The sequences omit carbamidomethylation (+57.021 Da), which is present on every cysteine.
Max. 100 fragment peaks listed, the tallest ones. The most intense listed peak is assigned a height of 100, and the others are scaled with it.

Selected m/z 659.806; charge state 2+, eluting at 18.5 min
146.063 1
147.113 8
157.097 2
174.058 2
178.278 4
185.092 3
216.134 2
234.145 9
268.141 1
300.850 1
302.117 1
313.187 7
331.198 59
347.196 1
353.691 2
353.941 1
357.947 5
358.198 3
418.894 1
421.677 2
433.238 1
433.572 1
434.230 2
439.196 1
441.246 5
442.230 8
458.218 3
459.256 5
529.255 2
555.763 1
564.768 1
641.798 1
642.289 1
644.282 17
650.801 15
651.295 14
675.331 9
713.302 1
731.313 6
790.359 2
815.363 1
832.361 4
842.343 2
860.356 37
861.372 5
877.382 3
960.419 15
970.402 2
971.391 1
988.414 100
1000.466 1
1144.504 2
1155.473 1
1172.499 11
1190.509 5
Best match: [Acetyl]-MQRADSEQPSK (prob. 99%)
PTMs: acetylation on the N-terminus | Chemical formula: C52H87N17O21S | Calculated monoisotopic mass: 1317.5983 Da | Neutral mass: 1317.597 Da | Order taken from the database: none
Ion assignments:
146.063 a1
147.113 y1
157.097 int(PS-28)
174.058 b1
185.092 int(PS)
216.134 y2-18
234.145 y2
302.117 b2
313.187 y3-18
331.198 y3
421.677 b7-18^2
441.246 y4-18
442.230 y4-17
458.218 b3
459.256 y4
529.255 b4
564.768 y10-17^2
644.282 b5
650.801 prec-18^2
651.295 prec-17^2
675.331 y6
713.302 b6-18
731.313 b6
790.359 y7
832.361 a7
842.343 b7-18
860.356 b7
960.419 a8
970.402 b8-18
971.391 b8-17
988.414 b8
1000.466 y9-17
1144.504 a10
1155.473 b10-17
1172.499 b10

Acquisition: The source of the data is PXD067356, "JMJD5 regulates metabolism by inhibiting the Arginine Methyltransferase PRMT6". The study covers Homo sapiens and Mus musculus. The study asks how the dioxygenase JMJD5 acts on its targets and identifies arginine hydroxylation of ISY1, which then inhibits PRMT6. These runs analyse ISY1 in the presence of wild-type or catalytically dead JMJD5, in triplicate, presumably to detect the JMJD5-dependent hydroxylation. Sample conditions: genotype: JMJD5 wild type. The proteins were cleaved with trypsin. Note that the data were acquired on Orbitrap Fusion Lumos with HCD fragmentation.